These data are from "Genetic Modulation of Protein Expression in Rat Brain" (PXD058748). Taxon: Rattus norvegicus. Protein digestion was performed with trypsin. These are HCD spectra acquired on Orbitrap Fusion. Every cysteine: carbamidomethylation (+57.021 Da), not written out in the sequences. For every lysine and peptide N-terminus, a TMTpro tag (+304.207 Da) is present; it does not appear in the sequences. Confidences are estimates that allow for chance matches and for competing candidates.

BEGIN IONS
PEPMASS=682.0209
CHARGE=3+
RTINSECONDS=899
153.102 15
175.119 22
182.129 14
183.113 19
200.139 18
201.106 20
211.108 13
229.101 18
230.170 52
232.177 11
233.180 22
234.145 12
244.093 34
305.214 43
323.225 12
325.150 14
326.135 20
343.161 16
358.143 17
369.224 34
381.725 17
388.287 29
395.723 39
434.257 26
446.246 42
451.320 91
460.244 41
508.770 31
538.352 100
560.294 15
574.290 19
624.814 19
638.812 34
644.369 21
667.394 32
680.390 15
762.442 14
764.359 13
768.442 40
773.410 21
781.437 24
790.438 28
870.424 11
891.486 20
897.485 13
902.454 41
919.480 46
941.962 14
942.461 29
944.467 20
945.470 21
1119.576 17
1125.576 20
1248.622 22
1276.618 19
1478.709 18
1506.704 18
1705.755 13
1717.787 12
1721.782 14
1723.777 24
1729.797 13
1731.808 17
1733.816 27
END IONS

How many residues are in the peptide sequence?
It has 12 residues.

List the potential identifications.
ERAEEPMETESK, 99%

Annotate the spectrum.
- 201.106: int PM-28
- 229.101: int PM
- 305.214: intact tag
- 358.143: int EPM
- 395.723: b4^2
- 434.257: b1
- 451.320: y1
- 460.244: b5^2
- 508.770: b6^2
- 538.352: y2
- 574.290: b7^2
- 638.812: b8^2
- 644.369: b3-17
- 667.394: y3
- 762.442: a4
- 768.442: y4
- 773.410: b4-17
- 790.438: b4
- 891.486: a5
- 897.485: y5
- 902.454: b5-17
- 919.480: b5
- 1125.576: y7
- 1248.622: a8
- 1276.618: b8
- 1478.709: a10
- 1506.704: b10